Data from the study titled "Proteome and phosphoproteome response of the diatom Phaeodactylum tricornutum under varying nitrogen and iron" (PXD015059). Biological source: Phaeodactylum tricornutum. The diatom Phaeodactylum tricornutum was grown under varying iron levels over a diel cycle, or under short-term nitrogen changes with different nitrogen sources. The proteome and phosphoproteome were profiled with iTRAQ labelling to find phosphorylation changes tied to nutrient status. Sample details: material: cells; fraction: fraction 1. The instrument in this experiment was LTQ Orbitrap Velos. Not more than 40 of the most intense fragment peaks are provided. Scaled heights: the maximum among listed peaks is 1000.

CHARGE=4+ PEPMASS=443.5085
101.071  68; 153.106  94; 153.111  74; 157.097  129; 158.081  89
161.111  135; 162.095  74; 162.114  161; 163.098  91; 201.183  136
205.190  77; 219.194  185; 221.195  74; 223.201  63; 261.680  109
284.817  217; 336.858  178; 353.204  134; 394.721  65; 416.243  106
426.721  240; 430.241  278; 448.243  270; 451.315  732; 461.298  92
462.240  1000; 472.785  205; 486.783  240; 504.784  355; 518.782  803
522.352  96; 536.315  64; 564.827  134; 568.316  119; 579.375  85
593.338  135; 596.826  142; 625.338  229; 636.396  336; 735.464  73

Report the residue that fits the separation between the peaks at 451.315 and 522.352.
The residue mass of alanine (A) is 71.037, which matches the gap of 71.037.

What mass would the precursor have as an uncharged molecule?
A neutral mass of 1770.005 Da follows from (m/z − 1.00728) × 4.

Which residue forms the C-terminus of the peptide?
Lysine [K].

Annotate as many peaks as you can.
462.240 b(5)^2+; 518.782 b(6)^2+; 451.315 y(1); 636.396 y(4); 426.721 b(4)^2+; 625.338 b(9)^2+; 596.826 b(8)^2+; 353.204 b(3)^2+; 157.097 internal VG; 568.316 b(7)^2+; 261.680 y(2)^2+; 522.352 y(2); 579.375 y(3); 735.464 y(5)

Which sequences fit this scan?
(itraq8)-RPM(ox)M(ox)AIVGGAK(itraq8)
Assignment confidence: probable
Alternatives: (itraq8)-RP(ox)MM(ox)AIVGGAK(itraq8) (unlikely)

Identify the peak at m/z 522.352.
The signal at m/z 522.352 is annotated y(2): the last 2 residues (AK), charge 1+.

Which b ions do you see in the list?
b3, b4, b5, b6, b7, b8 and b9.